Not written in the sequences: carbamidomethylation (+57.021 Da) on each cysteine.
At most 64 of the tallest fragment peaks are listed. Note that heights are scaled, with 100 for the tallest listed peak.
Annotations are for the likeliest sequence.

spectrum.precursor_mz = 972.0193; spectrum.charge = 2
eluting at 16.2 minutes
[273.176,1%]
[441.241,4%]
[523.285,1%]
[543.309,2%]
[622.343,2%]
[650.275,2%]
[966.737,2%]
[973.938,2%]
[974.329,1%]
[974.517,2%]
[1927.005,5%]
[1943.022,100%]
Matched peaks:
  441.241 b4
  523.285 b5-NH3
  622.343 b6-NH3
  1943.022 parent
Suggested sequence: NLNVVVGSEHTHGAQKPR
Probability: 60%
Could also be: none

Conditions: organism=Flavobacterium johnsoniae. The sample: medium: CYE medium. Enzyme used for proteolysis: trypsin. Tandem mass spectra were obtained on timsTOF Pro.